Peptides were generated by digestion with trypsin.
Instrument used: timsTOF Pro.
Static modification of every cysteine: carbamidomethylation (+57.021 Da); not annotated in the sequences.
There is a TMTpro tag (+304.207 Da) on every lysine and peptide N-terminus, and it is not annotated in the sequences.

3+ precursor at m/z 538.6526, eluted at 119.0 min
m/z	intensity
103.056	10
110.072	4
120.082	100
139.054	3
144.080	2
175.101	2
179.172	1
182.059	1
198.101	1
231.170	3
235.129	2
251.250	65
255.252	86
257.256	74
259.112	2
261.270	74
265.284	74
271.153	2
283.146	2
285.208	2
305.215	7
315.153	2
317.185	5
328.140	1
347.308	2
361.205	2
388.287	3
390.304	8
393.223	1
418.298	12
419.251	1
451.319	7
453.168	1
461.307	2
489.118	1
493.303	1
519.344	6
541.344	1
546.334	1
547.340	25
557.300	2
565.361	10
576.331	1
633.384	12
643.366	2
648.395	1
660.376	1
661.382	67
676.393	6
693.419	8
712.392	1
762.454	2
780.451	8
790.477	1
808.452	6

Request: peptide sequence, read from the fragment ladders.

With m/z 538.6526 and charge 3+, the precursor has a neutral mass of 1612.936 Da.

The y-ion series, read from the C-terminus, with a start of 19.018 (water plus a proton):
y1 451.319: +432.301 = K(+304.21)
y2 565.361: +114.042 = N
y3 693.419: +128.058 = Q
From the final y ion to the whole peptide (MH+): 920.52 = a gap that this step does not resolve

b ions, from the N-terminus, starting at a proton (1.007):
b1 418.298: +417.291 = L/I with the terminal +304.21
b2 547.340: +129.042 = E
b3 661.382: +114.042 = N
b4 808.452: +147.070 = F

Across the two ladders, b 808.452 to the complement of y 693.419: 113.08 = L/I

This spectrum was matched to IENFLQNK, which has a computed mass of 1612.943 Da. Note that the steps do not separate L from I.

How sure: confident, 99%
Identified fragments: 451.319: y1, 565.361: y2, 693.419: y3, 418.298: b1, 547.340: b2, 661.382: b3, 808.452: b4, 676.393: y3-NH3, 643.366: b3-H2O, 390.304: a1, 519.344: a2, 633.384: a3, 780.451: a4, 120.082: imm(F), 305.215: whole tag